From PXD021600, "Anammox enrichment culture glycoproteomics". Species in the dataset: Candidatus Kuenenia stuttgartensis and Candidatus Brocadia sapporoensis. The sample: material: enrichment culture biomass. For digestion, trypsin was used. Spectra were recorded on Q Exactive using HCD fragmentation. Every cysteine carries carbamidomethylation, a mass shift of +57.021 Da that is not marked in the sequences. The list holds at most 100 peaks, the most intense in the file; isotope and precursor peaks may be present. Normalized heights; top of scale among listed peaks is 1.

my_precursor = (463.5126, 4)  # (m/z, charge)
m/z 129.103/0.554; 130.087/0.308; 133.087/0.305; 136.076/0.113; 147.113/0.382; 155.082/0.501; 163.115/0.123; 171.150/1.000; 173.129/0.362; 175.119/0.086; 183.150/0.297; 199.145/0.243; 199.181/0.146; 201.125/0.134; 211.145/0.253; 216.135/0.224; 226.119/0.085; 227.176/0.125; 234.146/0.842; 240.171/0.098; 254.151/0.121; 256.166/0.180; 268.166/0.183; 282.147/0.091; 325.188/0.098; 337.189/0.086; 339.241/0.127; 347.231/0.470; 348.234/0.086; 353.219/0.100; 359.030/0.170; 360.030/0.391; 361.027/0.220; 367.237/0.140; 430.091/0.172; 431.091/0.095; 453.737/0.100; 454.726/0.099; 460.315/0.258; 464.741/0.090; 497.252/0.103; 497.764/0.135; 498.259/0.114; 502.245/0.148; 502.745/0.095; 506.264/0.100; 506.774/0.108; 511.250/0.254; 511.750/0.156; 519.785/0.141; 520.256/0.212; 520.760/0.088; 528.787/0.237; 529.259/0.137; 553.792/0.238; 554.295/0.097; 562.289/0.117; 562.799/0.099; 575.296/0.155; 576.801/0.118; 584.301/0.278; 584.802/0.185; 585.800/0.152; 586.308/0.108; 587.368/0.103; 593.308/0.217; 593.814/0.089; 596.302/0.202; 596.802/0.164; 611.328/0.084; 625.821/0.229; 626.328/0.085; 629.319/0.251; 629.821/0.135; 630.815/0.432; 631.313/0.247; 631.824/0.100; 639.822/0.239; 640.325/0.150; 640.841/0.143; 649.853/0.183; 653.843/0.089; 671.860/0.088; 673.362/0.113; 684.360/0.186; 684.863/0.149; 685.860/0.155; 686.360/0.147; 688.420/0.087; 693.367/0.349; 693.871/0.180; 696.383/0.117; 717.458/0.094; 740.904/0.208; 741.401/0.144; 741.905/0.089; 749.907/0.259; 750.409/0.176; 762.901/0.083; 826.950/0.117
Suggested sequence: VVGPLSIETSIGSLLLSK + a calcium ion in place of two protons (+37.947 Da) (site open)
Match probability: 0.90
Could also be: -
Precursor neutral mass: 1850.021 Da
Annotated peaks: y1-H2O 129.103 | y1-NH3 130.087 | y1 147.113 | a2 171.150 | b2 199.145 | y2-H2O 216.135 | y2 234.146 | internal VGP 254.151 | b3 256.166 | internal GPL 268.166 | y3 347.231 | y3 isotope 348.234 | b4 353.219 | internal VGPL 367.237 | y4 460.315 | y11-H2O^2+ 584.301 | y11-H2O^2+ isotope 584.802 | y11^2+ 593.308 | y11^2+ isotope 593.814 | y12-H2O^2+ 640.841 | y12^2+ 649.853 | y13-H2O^2+ 684.360 | y13-H2O^2+ isotope 684.863 | y13^2+ 693.367 | y13^2+ isotope 693.871 | y7 717.458 | y14-H2O^2+ 740.904 | y14-H2O^2+ isotope 741.401 | y14-H2O^2+ 2nd isotope 741.905 | y14^2+ 749.907 | y14^2+ isotope 750.409 | y16^2+ 826.950